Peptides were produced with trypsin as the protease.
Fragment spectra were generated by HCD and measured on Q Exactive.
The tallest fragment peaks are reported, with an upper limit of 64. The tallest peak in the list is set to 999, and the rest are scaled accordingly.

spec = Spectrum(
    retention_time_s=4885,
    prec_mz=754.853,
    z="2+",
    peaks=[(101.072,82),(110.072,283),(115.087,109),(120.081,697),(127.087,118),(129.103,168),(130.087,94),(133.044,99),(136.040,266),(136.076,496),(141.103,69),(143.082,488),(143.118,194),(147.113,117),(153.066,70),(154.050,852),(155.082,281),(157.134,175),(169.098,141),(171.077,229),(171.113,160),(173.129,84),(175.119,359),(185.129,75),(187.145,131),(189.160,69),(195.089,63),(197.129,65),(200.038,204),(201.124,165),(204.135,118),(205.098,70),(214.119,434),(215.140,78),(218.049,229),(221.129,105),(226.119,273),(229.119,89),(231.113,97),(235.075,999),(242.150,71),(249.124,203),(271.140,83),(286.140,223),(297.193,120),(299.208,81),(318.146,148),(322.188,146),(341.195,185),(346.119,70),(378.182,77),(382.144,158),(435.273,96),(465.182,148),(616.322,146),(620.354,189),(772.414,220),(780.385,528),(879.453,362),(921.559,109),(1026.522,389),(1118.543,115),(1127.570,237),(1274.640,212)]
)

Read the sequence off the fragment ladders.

The neutral mass is 1507.691 Da for the 2+ precursor at m/z 754.853.

Stepping through the y ions from the C-terminus, beginning from water plus a proton (19.018):
y1 175.119: +156.101 = R
y2 322.188: +147.069 = F
y3 435.273: +113.085 = L/I
y5 620.354: +185.081 = maybe A + N, or G + Q; order not shown
y6 780.385: +160.031 = C(+57.02)
y7 879.453: +99.068 = V
y8 1026.522: +147.069 = F
y9 1127.570: +101.048 = T
y10 1274.640: +147.070 = F
Last y ion to MH+: 234.06 = maybe M(+15.99) + S; order not shown

The b ions, taken from the N-terminus, build up from a proton (1.007):
b2 235.075: +234.068 = maybe M(+15.99) + S; order not shown
b3 382.144: +147.069 = F

From these steps alone: <234.068>FTFVC(cam)<185.081>LFR. Any L could be I.

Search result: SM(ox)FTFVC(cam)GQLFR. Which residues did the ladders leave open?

The gap of 234.068 is SM(ox), calculated 234.067.
The gap of 185.081 is GQ, calculated 185.080.
Total: 1507.695 Da calculated, 1507.691 Da from the precursor.

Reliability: 0.99
Assigned peaks: 101.072 -> immonium Q; 120.081 -> immonium F; 133.044 -> immonium C(cam); 171.077 -> b2-CH4SO; 175.119 -> y1; 235.075 -> b2; 318.146 -> b3-CH4SO; 322.188 -> y2; 346.119 -> internal C(cam)GQ; 382.144 -> b3; 435.273 -> y3; 465.182 -> b4-H2O; 620.354 -> y5; 780.385 -> y6; 879.453 -> y7; 1026.522 -> y8; 1127.570 -> y9; 1274.640 -> y10